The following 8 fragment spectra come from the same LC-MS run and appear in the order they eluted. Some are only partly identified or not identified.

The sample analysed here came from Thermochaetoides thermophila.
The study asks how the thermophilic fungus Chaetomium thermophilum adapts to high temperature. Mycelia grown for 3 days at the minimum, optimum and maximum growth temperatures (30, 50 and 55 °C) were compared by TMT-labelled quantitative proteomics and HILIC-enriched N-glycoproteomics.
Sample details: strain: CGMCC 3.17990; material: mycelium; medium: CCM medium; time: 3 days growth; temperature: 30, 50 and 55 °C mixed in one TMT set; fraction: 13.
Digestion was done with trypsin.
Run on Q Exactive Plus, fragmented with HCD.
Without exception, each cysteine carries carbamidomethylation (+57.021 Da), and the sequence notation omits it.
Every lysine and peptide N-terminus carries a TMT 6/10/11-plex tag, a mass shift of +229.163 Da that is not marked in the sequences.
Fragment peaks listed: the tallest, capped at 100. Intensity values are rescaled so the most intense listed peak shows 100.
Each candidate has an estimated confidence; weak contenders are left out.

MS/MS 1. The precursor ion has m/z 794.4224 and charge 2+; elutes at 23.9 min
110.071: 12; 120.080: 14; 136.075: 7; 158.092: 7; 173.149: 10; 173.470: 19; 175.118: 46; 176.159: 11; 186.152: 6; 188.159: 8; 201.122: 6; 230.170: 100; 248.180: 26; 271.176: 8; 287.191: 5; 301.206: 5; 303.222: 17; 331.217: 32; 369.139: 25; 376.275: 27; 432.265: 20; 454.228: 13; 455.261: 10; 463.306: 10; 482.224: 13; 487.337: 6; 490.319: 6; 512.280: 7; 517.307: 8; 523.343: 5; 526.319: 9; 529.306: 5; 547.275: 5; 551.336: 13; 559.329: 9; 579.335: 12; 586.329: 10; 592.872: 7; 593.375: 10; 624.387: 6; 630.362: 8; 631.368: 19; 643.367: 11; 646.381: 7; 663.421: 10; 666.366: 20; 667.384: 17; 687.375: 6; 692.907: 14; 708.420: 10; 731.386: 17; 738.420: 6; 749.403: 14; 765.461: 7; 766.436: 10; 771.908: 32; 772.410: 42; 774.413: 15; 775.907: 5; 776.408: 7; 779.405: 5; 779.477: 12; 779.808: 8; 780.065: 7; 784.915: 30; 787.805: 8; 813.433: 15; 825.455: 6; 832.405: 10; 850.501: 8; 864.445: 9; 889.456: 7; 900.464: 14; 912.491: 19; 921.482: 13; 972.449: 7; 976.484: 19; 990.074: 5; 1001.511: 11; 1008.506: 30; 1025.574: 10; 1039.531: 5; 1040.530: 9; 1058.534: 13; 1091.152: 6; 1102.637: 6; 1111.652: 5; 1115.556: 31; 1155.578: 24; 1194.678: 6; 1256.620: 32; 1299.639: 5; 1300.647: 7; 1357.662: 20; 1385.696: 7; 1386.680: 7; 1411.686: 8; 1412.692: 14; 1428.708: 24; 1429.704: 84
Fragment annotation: {"175.12": "y1", "529.31": "y5", "586.33": "y6", "687.38": "y7", "774.41": "y8", "921.48": "y9", "1008.51": "y10", "1155.58": "y11", "1256.62": "y12", "331.22": "b1", "432.27": "b2", "579.34": "b3", "666.37": "b4", "813.43": "b5", "900.46": "b6", "1001.51": "b7", "1058.53": "b8", "1115.56": "b9", "1299.64": "b11", "158.09": "y1-NH3", "271.18": "y2-NH3", "455.26": "y4-NH3", "512.28": "y5-NH3", "1040.53": "b8-H2O", "303.22": "a1", "551.34": "a3", "784.92": "prec-H2O²⁺", "120.08": "immonium F", "230.17": "intact tag", "1300.65": "b11+i"}
First choice: TTFSFSTGGPSLR selected as M+1 (high)
Molecular formula: C68[13C]4H112N17[15N]O22
Backbone bonds with an ion: 11 of 12

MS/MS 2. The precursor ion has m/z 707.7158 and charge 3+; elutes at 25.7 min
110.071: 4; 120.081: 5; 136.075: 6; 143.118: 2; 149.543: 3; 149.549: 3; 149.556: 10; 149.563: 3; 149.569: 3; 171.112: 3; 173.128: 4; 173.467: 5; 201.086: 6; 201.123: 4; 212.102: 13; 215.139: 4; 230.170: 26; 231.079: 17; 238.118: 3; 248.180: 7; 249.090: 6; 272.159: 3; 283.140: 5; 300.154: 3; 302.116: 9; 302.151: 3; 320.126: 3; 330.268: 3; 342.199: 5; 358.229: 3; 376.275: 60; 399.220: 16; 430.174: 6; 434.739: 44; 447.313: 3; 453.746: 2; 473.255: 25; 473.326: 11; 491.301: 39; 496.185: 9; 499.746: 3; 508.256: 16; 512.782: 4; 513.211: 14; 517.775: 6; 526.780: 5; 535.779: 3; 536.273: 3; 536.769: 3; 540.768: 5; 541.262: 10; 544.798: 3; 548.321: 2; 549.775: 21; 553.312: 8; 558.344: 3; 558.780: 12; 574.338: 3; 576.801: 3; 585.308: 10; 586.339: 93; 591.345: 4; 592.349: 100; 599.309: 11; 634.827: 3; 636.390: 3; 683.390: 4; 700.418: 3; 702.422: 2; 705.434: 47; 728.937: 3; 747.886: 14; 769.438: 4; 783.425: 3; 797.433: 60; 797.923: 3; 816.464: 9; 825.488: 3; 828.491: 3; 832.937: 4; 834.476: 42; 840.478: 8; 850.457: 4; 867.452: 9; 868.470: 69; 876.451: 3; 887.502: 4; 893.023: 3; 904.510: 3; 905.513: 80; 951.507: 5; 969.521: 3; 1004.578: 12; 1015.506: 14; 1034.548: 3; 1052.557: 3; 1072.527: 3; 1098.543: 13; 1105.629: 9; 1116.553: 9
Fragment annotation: {"376.28": "y1", "491.30": "y2", "592.35": "y3", "705.43": "y4", "834.48": "y5", "905.51": "y6", "1004.58": "y7", "1105.63": "y8", "553.31": "y8²⁺", "358.23": "b1", "473.26": "b2", "586.34": "b3", "683.39": "b4", "797.43": "b5", "868.47": "b6", "1015.51": "b7", "1116.55": "b8", "574.34": "y3-H2O", "816.46": "y5-H2O", "887.50": "y6-H2O", "850.46": "b6-H2O", "951.51": "b7-CH4SO", "1052.56": "b8-CH4SO", "1098.54": "b8-H2O", "558.34": "a3", "769.44": "a5", "840.48": "a6", "143.12": "internal VA-CO", "171.11": "internal VA", "173.13": "internal TV-CO", "201.09": "internal AE", "201.12": "internal TV", "212.10": "internal PN", "215.14": "internal IT", "231.08": "internal M[Oxidation]T-H2O", "249.09": "internal M[Oxidation]T", "272.16": "internal TVA", "283.14": "internal PNA", "300.15": "internal VAE", "302.12": "internal AM[Oxidation]T-H2O", "320.13": "internal AM[Oxidation]T", "430.17": "internal PNAM[Oxidation]", "230.17": "intact tag"}
First choice: QDLPNAM[Oxidation]TVAEITDK selected as M+1 (high)
Molecular formula: C85[13C]8H156N20[15N]2O31S
Backbone bonds with an ion: 14 of 14

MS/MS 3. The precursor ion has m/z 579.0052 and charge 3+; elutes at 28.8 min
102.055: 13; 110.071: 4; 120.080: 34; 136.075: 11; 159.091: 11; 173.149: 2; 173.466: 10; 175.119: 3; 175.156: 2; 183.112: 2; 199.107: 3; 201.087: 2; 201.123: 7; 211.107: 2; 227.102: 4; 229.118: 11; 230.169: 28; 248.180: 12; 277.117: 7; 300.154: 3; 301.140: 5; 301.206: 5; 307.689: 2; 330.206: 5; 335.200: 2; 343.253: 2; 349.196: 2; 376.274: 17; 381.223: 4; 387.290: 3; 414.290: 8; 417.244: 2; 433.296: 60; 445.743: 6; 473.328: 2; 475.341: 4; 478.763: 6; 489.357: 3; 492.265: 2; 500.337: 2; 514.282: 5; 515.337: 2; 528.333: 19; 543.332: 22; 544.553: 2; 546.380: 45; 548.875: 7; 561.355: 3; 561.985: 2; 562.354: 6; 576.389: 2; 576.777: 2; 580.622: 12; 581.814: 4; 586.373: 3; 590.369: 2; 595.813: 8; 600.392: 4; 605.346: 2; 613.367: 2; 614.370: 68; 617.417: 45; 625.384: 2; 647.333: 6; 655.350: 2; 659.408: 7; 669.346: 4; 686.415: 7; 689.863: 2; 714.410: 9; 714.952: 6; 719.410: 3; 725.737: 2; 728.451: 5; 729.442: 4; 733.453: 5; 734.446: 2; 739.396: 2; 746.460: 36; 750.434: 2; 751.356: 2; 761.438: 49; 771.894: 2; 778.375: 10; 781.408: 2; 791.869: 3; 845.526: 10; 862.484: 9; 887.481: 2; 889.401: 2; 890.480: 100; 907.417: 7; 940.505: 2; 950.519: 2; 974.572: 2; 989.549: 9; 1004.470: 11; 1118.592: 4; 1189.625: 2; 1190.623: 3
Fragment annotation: nothing assigned
First choice: unknown

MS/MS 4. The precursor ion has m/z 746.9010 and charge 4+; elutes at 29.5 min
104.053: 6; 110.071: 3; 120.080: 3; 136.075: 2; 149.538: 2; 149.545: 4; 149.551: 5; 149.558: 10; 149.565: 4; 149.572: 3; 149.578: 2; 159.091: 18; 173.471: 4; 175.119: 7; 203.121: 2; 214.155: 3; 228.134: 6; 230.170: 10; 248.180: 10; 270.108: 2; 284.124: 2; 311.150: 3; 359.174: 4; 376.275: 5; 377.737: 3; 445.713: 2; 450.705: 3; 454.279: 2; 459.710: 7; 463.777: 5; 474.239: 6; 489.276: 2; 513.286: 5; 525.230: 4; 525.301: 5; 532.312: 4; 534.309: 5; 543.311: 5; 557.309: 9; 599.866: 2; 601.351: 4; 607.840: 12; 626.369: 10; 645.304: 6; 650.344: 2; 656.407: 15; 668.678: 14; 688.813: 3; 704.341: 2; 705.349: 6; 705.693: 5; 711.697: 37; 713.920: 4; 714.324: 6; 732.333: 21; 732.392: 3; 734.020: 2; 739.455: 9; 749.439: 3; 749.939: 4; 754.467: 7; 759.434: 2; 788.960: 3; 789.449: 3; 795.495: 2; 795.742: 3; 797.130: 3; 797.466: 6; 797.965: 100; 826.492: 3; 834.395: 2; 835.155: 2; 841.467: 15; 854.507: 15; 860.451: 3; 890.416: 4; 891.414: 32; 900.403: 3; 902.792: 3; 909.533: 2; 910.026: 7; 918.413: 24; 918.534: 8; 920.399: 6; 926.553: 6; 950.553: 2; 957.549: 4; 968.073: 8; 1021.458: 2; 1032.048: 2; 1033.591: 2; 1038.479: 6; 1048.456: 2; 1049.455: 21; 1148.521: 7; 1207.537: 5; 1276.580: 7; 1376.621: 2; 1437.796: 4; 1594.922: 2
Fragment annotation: {"175.12": "y1", "841.47": "y7", "599.87": "y8²⁺", "656.41": "y9²⁺", "713.92": "y10²⁺", "749.44": "y11²⁺", "1594.92": "y12", "797.97": "y12²⁺", "532.31": "y12³⁺", "854.51": "y13²⁺", "918.53": "y14²⁺", "968.07": "y15²⁺", "1033.59": "y16²⁺", "474.24": "b2", "645.30": "b4", "732.33": "b5", "918.41": "b6", "1049.46": "b7", "1148.52": "b8", "1276.58": "b9", "788.96": "y12-H2O²⁺", "789.45": "y12-NH3²⁺", "909.53": "y14-H2O²⁺", "910.03": "y14-NH3²⁺", "714.32": "b5-H2O", "900.40": "b6-H2O", "704.34": "a5", "890.42": "a6", "1021.46": "a7", "228.13": "internal VQ", "284.12": "internal PAD", "359.17": "internal MVQ", "754.47": "internal PADLK", "104.05": "immonium M", "110.07": "immonium H", "136.08": "immonium Y", "159.09": "immonium W", "230.17": "intact tag", "705.35": "a5+i", "749.94": "y11²⁺+i", "891.41": "a6+i"}
First choice: EN[Deamidated]GNSWMVQIPADLKPGHYVLR selected as M+1 (fairly high)
Molecular formula: C129[13C]8H213N33[15N]2O37S
Backbone bonds with an ion: 14 of 21

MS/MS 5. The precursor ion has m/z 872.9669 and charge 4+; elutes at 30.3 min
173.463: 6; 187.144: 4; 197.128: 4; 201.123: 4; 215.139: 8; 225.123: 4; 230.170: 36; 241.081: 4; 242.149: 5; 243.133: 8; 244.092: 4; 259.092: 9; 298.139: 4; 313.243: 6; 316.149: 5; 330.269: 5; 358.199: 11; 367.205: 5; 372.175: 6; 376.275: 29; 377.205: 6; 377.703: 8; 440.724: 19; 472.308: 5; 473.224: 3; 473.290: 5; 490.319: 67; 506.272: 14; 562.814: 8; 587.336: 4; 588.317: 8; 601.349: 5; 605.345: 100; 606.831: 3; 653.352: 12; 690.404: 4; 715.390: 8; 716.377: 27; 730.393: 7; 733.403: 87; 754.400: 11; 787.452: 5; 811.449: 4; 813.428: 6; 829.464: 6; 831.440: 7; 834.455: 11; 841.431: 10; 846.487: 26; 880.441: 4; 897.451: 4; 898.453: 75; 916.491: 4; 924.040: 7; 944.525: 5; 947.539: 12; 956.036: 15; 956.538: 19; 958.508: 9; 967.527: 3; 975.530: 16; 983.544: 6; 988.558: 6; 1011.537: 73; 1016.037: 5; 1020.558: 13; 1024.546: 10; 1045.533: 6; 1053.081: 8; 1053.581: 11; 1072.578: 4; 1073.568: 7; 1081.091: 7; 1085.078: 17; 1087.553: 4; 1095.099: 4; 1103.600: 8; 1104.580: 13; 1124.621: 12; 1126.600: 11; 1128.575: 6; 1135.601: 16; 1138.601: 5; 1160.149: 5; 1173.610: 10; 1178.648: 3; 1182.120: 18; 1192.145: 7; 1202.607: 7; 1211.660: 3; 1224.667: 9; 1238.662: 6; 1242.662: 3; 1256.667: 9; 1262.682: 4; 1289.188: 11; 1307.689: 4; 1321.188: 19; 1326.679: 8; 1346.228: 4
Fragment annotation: {"376.28": "y1", "490.32": "y2", "605.35": "y3", "733.40": "y4", "367.21": "y4²⁺", "846.49": "y5", "975.53": "y6", "1104.58": "y7", "967.53": "y12²⁺", "1024.55": "y13²⁺", "1081.09": "y14²⁺", "1138.60": "y15²⁺", "1182.12": "y16²⁺", "1238.66": "y17²⁺", "377.21": "b1", "653.35": "b3", "754.40": "b4", "841.43": "b5", "898.45": "b6", "1011.54": "b7", "1124.62": "b8", "1211.66": "b9", "1326.68": "b10", "956.04": "b13²⁺", "1020.56": "b14²⁺", "1085.08": "b15²⁺", "1135.60": "b16²⁺", "1192.15": "b17²⁺", "1256.67": "b18²⁺", "1321.19": "b19²⁺", "472.31": "y2-H2O", "473.29": "y2-NH3", "587.34": "y3-H2O", "588.32": "y3-NH3", "715.39": "y4-H2O", "716.38": "y4-NH3", "358.20": "y4-H2O²⁺", "829.46": "y5-NH3", "958.51": "y6-NH3", "1087.55": "y7-NH3", "1016.04": "y13-NH3²⁺", "1072.58": "y14-NH3²⁺", "1173.61": "y16-NH3²⁺", "690.40": "b4-CH4SO", "834.46": "b6-CH4SO", "880.44": "b6-H2O", "947.54": "b7-CH4SO", "1262.68": "b10-CH4SO", "1126.60": "b16-H2O²⁺", "983.54": "a7", "187.14": "internal TL-CO", "197.13": "internal TL-H2O", "201.12": "internal IS", "215.14": "internal TL", "225.12": "internal LE-H2O", "241.08": "internal EE-H2O", "242.15": "internal LQ", "243.13": "internal LE", "244.09": "internal QD", "259.09": "internal EE", "298.14": "internal ISD-H2O", "316.15": "internal ISD", "372.18": "internal LEE", "473.22": "internal EETL", "601.35": "internal NKE", "730.39": "internal NKEE", "230.17": "intact tag", "956.54": "b13²⁺+i"}
First choice: M[Oxidation]IYTSGIISDINKEETLEELQDNK selected as M+2 (high)
Molecular formula: C143[13C]12H255N32[15N]3O52S
Backbone bonds with an ion: 22 of 23

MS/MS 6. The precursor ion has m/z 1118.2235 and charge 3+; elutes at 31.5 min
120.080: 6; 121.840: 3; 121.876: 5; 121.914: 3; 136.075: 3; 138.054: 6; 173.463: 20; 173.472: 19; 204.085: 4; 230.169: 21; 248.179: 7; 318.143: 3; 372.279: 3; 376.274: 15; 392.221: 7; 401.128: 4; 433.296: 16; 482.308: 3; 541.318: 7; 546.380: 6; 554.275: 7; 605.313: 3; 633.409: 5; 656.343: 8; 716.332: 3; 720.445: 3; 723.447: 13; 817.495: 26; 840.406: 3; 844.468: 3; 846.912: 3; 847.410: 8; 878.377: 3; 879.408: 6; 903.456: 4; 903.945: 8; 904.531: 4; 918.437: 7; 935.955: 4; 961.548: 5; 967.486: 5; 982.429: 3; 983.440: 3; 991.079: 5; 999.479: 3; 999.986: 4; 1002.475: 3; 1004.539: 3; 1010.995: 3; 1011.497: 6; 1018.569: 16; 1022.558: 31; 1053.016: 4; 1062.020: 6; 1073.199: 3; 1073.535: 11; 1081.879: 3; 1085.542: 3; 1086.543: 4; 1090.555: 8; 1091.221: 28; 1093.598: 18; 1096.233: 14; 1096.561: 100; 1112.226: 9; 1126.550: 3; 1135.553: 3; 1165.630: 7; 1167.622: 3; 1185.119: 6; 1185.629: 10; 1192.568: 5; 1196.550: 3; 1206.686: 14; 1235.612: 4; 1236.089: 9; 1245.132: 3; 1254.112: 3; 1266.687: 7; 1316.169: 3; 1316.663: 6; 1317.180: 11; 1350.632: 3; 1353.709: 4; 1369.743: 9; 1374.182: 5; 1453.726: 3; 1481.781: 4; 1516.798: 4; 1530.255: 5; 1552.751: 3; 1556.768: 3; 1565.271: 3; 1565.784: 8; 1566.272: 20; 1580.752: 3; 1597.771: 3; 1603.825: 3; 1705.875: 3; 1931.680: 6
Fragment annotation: {"376.27": "y1", "433.30": "y2", "546.38": "y3", "633.41": "y4", "720.45": "y5", "817.50": "y6", "904.53": "y7", "961.55": "y8", "1018.57": "y9", "1165.63": "y10", "1266.69": "y11", "1353.71": "y12", "1481.78": "y13", "1185.63": "y20²⁺", "1316.66": "y22²⁺", "1374.18": "y23²⁺", "605.31": "b3", "982.43": "b6", "879.41": "b12²⁺", "935.96": "b13²⁺", "999.99": "b14²⁺", "1705.88": "y15-NH3", "541.32": "b3-CH4SO", "656.34": "b4-CH4SO", "918.44": "b6-CH4SO", "1096.56": "prec-CH4SO³⁺", "1112.23": "prec-NH3³⁺", "120.08": "immonium F", "136.08": "immonium Y", "230.17": "intact tag", "983.44": "b6+i"}
First choice: M[Oxidation]LDDFDRYAQ[Deamidated]QQLQSTFGGSPSSLGK selected as M+1 (very low) or M[Oxidation]LDDFDRYAQQ[Deamidated]QLQSTFGGSPSSLGK selected as M+1 (very low) or M[Oxidation]LDDFDRYAQQQ[Deamidated]LQSTFGGSPSSLGK selected as M+1 (very low)

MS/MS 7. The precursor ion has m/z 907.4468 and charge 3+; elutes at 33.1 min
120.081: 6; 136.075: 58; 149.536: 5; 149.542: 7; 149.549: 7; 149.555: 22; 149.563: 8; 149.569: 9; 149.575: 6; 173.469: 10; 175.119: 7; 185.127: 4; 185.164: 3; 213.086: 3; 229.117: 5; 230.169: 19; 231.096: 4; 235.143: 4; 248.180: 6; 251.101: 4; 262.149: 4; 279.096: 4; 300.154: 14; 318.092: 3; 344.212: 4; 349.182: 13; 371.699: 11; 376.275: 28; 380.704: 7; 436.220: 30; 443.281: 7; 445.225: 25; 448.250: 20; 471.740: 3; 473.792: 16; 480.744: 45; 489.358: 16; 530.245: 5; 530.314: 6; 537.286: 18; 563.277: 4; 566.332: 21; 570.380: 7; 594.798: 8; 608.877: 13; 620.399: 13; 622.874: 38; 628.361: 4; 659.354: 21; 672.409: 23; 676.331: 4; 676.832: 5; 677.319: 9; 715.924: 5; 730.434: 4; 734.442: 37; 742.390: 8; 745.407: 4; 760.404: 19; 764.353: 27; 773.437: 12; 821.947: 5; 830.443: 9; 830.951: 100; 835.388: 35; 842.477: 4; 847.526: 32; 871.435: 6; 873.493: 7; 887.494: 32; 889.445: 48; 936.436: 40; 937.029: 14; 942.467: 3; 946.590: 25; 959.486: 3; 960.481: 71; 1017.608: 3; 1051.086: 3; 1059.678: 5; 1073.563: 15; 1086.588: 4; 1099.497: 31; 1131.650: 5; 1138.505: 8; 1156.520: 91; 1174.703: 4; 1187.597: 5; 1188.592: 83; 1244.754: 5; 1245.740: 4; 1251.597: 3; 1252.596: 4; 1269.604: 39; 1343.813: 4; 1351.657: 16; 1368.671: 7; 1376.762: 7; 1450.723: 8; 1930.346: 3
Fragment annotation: {"175.12": "y1", "262.15": "y2", "349.18": "y3", "448.25": "y4", "563.28": "y5", "677.32": "y6", "764.35": "y7", "835.39": "y8", "936.44": "y9", "1099.50": "y10", "1156.52": "y11", "1269.60": "y12", "1368.67": "y13", "344.21": "b1", "443.28": "b2", "530.31": "b3", "659.35": "b4", "760.40": "b5", "889.45": "b6", "960.48": "b7", "1073.56": "b8", "1188.59": "b9", "1351.66": "b10", "1450.72": "b11", "1138.51": "y11-H2O", "1251.60": "y12-H2O", "676.33": "y13-NH3²⁺", "742.39": "b5-H2O", "871.44": "b6-H2O", "942.47": "b7-H2O", "185.13": "internal AL", "213.09": "internal ET-H2O", "229.12": "internal LD", "231.10": "internal ET", "251.10": "internal DY-CO", "279.10": "internal DY", "300.15": "internal ALD", "136.08": "immonium Y", "230.17": "intact tag", "676.83": "y13-NH3²⁺+i", "1252.60": "y12-H2O+i"}
First choice: NVSETEALDYVLGYTASNDVSSR selected as M+1 (high)
Molecular formula: C113[13C]4H184N29[15N]O44
Backbone bonds with an ion: 22 of 22

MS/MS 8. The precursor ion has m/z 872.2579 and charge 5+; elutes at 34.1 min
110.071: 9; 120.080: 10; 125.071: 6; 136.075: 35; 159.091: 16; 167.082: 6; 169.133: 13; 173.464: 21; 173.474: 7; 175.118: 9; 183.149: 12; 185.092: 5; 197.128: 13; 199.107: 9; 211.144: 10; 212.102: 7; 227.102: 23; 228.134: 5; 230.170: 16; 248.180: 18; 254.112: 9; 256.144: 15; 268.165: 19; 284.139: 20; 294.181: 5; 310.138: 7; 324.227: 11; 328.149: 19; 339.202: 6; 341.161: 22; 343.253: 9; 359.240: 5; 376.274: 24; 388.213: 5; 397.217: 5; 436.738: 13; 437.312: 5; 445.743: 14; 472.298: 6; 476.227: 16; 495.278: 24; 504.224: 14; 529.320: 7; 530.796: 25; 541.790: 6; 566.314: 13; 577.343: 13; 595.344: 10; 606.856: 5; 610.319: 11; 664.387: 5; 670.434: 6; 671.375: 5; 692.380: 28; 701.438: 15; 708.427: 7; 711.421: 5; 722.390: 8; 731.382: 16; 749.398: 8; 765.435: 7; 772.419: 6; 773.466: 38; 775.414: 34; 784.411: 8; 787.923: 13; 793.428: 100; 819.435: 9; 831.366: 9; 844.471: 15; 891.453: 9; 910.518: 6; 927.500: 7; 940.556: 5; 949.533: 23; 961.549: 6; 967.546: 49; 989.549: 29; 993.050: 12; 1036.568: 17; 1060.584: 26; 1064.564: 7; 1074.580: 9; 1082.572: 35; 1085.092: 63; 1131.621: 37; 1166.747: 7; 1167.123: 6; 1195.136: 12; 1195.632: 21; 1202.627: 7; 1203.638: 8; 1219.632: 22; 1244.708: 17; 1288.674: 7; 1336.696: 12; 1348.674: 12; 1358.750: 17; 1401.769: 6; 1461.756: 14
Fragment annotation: {"175.12": "y1", "359.24": "y3", "577.34": "y5", "773.47": "y7", "910.52": "y8", "967.55": "y9", "1082.57": "y10", "541.79": "y10²⁺", "1219.63": "y11", "610.32": "y11²⁺", "1348.67": "y12", "1461.76": "y13", "731.38": "y13²⁺", "787.92": "y14²⁺", "844.47": "y15²⁺", "949.53": "y17²⁺", "993.05": "y18²⁺", "1036.57": "y19²⁺", "1085.09": "y20²⁺", "1195.14": "y22²⁺", "1336.70": "y24²⁺", "343.25": "b1", "472.30": "b2", "529.32": "b3", "692.38": "b4", "793.43": "b5", "989.55": "b7", "1060.58": "b8", "1131.62": "b9", "1244.71": "b10", "1358.75": "b11", "775.41": "b5-H2O", "664.39": "a4", "765.44": "a5", "961.55": "a7", "167.08": "internal PS-H2O", "169.13": "internal PV-CO", "183.15": "internal PI-CO", "185.09": "internal PS", "197.13": "internal PV", "199.11": "internal TP", "211.14": "internal PI", "212.10": "internal NP", "227.10": "internal PE", "228.13": "internal LN", "256.14": "internal PW-CO", "268.17": "internal PVA", "284.14": "internal PW", "310.14": "internal PET-H2O", "324.23": "internal PIL", "328.15": "internal PET", "339.20": "internal PVAA", "341.16": "internal PWG", "437.31": "internal PILI", "504.22": "internal PWGY", "595.34": "internal PSSPIL", "110.07": "immonium H", "120.08": "immonium F", "136.08": "immonium Y", "159.09": "immonium W", "230.17": "intact tag", "1195.63": "y22²⁺+i"}
First choice: LEGYTPVAALNPETPWGYPSSPILILEHN[Deamidated]GHPVAFLAR (high)
Molecular formula: C201[13C]4H307N48[15N]O56
Backbone bonds with an ion: 28 of 37